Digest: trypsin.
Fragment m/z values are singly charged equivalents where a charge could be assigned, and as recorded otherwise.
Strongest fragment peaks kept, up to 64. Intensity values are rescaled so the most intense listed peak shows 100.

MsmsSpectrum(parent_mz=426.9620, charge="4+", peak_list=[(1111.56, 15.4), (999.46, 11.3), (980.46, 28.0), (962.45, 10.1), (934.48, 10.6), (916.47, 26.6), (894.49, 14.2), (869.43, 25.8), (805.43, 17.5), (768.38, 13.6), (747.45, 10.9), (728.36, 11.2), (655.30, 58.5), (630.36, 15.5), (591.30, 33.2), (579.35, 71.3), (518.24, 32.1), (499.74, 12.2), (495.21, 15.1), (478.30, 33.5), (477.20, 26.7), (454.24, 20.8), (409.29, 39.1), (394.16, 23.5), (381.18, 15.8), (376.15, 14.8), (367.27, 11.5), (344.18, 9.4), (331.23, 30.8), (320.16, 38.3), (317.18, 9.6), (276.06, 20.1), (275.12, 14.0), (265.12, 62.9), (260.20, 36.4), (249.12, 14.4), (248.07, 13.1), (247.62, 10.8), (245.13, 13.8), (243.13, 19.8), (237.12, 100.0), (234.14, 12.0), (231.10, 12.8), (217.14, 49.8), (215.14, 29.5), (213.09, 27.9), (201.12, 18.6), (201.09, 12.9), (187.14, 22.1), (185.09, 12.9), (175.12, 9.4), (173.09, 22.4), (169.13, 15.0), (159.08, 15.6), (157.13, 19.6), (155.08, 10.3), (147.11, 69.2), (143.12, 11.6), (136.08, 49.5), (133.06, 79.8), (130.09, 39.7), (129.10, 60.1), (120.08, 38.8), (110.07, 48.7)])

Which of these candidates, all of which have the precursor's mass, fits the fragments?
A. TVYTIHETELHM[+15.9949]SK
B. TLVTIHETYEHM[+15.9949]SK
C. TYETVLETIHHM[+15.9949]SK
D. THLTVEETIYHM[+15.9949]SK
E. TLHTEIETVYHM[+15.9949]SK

Answer C: TYETVLETIHHM[+15.9949]SK. Tally of matched b and y ions: 5 for A, 5 for B, 12 for C, 4 for D and 5 for E.

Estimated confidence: very high
Peak labels: 110.07 immonium H; 129.10 y1-H2O; 130.09 y1-NH3; 136.08 immonium Y; 147.11 y1; 234.14 y2; 237.12 a2; 265.12 b2; 317.18 y3-CH4SO; 344.18 int LET; 376.15 b3-H2O; 381.18 y3; 394.16 b3; 454.24 y4-CH4SO; 477.20 b4-H2O; 495.21 b4; 499.74 y8^2+; 518.24 y4; 591.30 y5-CH4SO; 655.30 y5; 768.38 y6; 805.43 y7-CH4SO; 869.43 y7; 934.48 y8-CH4SO; 980.46 y8-H2O; 1111.56 y9